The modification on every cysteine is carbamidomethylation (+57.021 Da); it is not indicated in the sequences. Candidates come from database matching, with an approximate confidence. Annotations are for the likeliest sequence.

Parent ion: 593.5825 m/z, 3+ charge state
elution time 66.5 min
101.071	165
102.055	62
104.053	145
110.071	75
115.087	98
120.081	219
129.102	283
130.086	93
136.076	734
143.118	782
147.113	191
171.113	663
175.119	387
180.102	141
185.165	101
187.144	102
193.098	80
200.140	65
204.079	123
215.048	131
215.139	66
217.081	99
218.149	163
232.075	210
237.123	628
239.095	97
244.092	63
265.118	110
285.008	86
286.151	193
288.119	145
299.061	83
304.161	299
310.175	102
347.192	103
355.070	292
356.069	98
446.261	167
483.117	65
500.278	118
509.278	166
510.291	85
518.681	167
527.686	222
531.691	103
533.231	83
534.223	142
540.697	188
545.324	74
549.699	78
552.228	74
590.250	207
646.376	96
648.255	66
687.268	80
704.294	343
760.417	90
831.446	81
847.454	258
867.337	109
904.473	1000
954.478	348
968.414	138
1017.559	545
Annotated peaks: {"101.071": "imm Q", "102.055": "imm E", "104.053": "imm M", "136.076": "imm Y", "175.119": "y1", "237.123": "a2", "265.118": "b2", "286.151": "y2-H2O", "288.119": "internal-TDA", "304.161": "y2", "533.231": "y4", "534.223": "b5-H2O", "552.228": "b5", "590.250": "y5", "687.268": "y6-NH3", "704.294": "y6", "968.414": "y8"}
Peptide: TYTDAMQTYNGNDER
P(correct): 0.99
Next best: nothing close
Mods: none
Monoisotopic mass: 1777.7213 Da
Precursor error: +2.4 ppm
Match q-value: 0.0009
Species: Homo sapiens
Neutral mass: 1777.726 Da
Order not shown by the fragments: T1-Y2, T3-A5, M6-Q7, T8-Y9, N12-D13

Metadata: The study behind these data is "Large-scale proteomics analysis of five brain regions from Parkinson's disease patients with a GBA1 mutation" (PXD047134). Sampled organism(s): Homo sapiens. Sample details: material: brain tissue; clinical group: control. Peptides were produced with trypsin as the protease. Fragmentation by HCD; spectra measured on Q Exactive HF.